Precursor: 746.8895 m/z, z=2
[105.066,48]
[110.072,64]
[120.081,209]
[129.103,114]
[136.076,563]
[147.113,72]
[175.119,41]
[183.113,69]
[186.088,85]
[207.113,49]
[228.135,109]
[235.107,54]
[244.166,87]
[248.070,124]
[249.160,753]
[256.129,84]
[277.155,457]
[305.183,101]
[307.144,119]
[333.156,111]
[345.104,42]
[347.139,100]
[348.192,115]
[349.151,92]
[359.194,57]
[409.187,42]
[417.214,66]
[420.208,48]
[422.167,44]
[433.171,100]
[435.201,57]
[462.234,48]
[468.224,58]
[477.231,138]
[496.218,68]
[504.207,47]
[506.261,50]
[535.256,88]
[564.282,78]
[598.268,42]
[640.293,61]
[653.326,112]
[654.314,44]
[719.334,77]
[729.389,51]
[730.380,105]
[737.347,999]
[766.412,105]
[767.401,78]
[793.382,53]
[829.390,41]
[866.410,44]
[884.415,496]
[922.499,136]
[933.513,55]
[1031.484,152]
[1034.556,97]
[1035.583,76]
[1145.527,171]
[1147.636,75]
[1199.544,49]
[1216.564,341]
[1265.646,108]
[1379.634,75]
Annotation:
  147.113 y1 +K
  305.183 y3 +GT
  506.261 y5 +SN
  653.326 y6 +F
  766.412 y7 +I
  922.499 y9 +GV
  1035.583 y10 +L
  1265.646 y12 +N(+0.98)D
  228.135 b2 +IN
  129.103 y1-H2O
  120.081 immonium F
First choice: INN(+0.98)DLGVIFSNGTK
Conf.: fairly confident
Formula: C65H105N17O23; Bond coverage: 8 of 13; Neutral mass: 1491.764 Da

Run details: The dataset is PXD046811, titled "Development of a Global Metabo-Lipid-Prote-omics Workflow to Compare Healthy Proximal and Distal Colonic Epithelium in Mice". Species sampled: Mus musculus. The sample: genotype: wild type; health: healthy. Cleaved with trypsin. Spectra from Q Exactive HF-X, fragmentation method HCD.